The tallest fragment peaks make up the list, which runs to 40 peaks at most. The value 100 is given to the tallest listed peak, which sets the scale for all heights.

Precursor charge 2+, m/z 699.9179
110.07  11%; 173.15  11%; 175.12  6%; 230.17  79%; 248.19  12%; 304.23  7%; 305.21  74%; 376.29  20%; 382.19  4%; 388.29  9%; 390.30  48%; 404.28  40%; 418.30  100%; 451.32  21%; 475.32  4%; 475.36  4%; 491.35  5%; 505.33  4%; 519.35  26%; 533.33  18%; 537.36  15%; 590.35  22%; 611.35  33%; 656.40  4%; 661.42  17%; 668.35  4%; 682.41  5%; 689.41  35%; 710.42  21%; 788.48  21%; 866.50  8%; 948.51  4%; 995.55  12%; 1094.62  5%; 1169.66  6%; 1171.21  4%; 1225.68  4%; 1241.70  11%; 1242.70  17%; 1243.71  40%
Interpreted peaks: [(451.32, "y1+"), (611.35, "y2+"), (710.42, "y3+"), (866.50, "y5+"), (995.55, "y6+"), (404.28, "b1+"), (533.33, "b2+"), (590.35, "b3+"), (689.41, "b4+"), (788.48, "b5+"), (948.51, "b6+"), (376.29, "a1+"), (505.33, "a2+"), (661.42, "a4+"), (305.21, "intact tag")]
Assignment: [TMTpro]-VEGVVC[Carbamidomethyl]K[TMTpro]
ID confidence: almost certain, 99%
Chemical formula: C49[13C]14H109N11[15N]4O17S
Mass error: +1.1 ppm
Intensity explained: 44%
Bonds covered: 6 of 6
Protein: Retinol-binding protein 1 (RBP1, P09455)
Organism: Homo sapiens
Measured neutral mass: 1397.821 Da
Residues the ladder does not order: none

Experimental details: Sample organism: Homo sapiens. Protease used: trypsin. Spectra were recorded on Orbitrap Exploris 480 using HCD fragmentation.